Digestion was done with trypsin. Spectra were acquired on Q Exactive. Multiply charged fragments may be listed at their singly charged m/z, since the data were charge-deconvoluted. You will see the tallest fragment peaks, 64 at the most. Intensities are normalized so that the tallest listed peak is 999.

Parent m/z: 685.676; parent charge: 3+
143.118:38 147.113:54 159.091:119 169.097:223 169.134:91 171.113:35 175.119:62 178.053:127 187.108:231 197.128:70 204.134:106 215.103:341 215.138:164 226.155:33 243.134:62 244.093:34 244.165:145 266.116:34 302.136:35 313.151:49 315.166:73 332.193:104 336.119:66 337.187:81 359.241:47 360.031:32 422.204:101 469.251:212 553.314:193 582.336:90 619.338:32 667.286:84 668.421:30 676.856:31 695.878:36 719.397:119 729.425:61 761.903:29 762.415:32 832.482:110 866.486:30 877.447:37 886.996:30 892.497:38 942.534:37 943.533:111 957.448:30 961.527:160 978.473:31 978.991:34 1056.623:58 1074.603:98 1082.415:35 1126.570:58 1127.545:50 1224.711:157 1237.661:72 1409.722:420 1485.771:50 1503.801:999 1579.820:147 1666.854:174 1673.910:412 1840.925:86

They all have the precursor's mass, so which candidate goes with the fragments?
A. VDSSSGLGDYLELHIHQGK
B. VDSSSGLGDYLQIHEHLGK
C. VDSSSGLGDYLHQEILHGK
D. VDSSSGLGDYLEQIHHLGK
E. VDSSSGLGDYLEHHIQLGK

The answer is A.

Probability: 99%
Peak labels:
| m/z | ion |
|---|---|
| 147.113 | y1 |
| 204.134 | y2 |
| 332.193 | y3 |
| 469.251 | y4 |
| 582.336 | y5 |
| 719.397 | y6 |
| 832.482 | y7 |
| 961.527 | y8 |
| 1074.603 | y9 |
| 1237.661 | y10 |
| 619.338 | y10++ |
| 676.856 | y11++ |
| 1409.722 | y12 |
| 761.903 | y13++ |
| 1579.820 | y14 |
| 1666.854 | y15 |
| 877.447 | y16++ |
| 1840.925 | y17 |
| 978.473 | y18++ |
| 215.103 | b2 |
| 302.136 | b3 |
| 315.166 | y3-NH3 |
| 187.108 | a2 |
| 143.118 | GL-CO internal |
| 171.113 | GL internal |
| 215.138 | LE-CO internal |
| 243.134 | LE internal |
| 336.119 | GDY internal |